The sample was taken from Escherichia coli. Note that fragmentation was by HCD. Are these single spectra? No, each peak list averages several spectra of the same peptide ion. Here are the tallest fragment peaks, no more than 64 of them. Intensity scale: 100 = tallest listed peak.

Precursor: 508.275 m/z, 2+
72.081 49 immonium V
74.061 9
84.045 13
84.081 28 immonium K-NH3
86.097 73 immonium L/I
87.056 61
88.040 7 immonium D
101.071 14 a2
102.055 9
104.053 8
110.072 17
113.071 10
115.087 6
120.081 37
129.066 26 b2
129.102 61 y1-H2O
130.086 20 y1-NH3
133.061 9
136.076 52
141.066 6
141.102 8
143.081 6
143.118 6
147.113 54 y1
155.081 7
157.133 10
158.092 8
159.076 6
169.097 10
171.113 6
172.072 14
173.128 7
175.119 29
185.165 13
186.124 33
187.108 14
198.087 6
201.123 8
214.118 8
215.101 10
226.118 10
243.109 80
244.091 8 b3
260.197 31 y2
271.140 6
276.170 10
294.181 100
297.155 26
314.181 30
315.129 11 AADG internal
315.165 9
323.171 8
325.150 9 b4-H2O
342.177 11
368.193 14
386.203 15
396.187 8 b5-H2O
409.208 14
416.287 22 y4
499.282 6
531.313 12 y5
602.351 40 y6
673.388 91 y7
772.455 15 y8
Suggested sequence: AGN[+0.9840]VAADGVIK
Posterior probability: 99%
Mods: deamidation on N3
Calculated mass: 1014.5346 Da
Backbone bonds with an ion: 8 of 10
Species: Escherichia coli